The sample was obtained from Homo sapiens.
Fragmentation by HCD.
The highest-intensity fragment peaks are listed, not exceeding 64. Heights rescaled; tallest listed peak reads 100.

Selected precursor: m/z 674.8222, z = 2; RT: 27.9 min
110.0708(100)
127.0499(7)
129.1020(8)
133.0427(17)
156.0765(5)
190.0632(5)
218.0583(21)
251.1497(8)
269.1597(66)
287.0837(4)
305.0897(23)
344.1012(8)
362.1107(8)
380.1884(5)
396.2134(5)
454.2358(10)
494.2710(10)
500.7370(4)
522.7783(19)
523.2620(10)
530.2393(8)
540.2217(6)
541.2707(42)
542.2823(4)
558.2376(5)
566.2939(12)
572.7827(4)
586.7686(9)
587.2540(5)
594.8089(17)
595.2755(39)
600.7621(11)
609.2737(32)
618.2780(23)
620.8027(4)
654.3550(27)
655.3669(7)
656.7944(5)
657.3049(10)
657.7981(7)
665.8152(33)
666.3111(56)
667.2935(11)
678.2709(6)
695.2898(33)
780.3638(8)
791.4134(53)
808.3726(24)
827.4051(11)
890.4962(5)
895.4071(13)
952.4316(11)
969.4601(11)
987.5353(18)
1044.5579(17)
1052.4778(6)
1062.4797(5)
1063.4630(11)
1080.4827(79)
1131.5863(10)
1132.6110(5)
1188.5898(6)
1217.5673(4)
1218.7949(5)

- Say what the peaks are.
    269.1597 y2 +HL
  454.2358 y4 +GQ
  541.2707 y5 +S
  654.3550 y6 +I
  791.4134 y7 +H
  396.2134 y7++
  987.5353 y9 +PV
  494.2710 y9++
  1044.5579 y10 +G
  522.7783 y10++
  1131.5863 y11 +S
  566.2939 y11++
  594.8089 y12++ +G
  218.0583 b2 +C(cam)G
  305.0897 b3 +S
  362.1107 b4 +G
  558.2376 b6 +PV
  695.2898 b7 +H
  808.3726 b8 +I
  895.4071 b9 +S
  952.4316 b10 +G
  1080.4827 b11 +Q
  609.2737 b12++ +H
  251.1497 y2-H2O
  380.1884 y3-NH3
  523.2620 y5-H2O
  287.0837 b3-H2O
  344.1012 b4-H2O
  540.2217 b6-H2O
  1062.4797 b11-H2O
  1063.4630 b11-NH3
  600.7621 b12-NH3++
  133.0427 a1
  190.0632 a2
  530.2393 a6
  667.2935 a7
  665.8152 precursor-H2O++
  666.3111 precursor-NH3++
  110.0708 immonium H

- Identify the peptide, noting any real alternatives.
  C(cam)GSGPVHISGQHL (0.99)